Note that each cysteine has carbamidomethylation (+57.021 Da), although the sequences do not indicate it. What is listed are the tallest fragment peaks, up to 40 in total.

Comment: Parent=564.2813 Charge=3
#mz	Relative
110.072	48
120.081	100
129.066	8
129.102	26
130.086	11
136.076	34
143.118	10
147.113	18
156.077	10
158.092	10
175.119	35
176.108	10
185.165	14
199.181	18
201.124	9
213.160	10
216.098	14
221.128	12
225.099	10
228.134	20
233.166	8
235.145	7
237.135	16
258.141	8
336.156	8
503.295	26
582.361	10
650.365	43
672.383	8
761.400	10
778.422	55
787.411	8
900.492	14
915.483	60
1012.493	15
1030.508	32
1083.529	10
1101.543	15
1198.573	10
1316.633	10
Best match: GGIFTNAN[+0.9840]HQFGAVTR
Certainty: 0.95
Modifications: deamidation on N8
Explained intensity: 66%
Backbone bonds with an ion: 9 of 15
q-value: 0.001
Observed mass: 1689.822 Da
Stretches of unproven order: G1-I3, T5-N6, G12-T15
Interpreted peaks: y(1) = 175.119, y(5) = 503.295, y(6) = 650.365, y(7) = 778.422, y(8) = 915.483, y(9) = 1030.508, y(10) = 1101.543, y(12) = 1316.633, b(3) = 228.134, y(1)-NH3 = 158.092, y(7)-NH3 = 761.400, y(9)-H2O = 1012.493, y(10)-H2O = 1083.529, y(11)-NH3 = 1198.573, int(GA) = 129.066, int(VT) = 201.124, int(TN) = 216.098, imm H = 110.072, imm F = 120.081

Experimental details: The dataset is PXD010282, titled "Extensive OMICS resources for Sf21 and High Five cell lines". The study covers Spodoptera frugiperda and Trichoplusia ni. Recorded for this sample: strain: Sf21; material: cells; extract: tryptic peptides, high pH reversed-phase prefractionated; method: MaxQuant Andromeda peak list, HCD FTMS. The sample was digested using trypsin. Processing: isotope clusters collapsed and converted to charge 1; other peaks left as measured.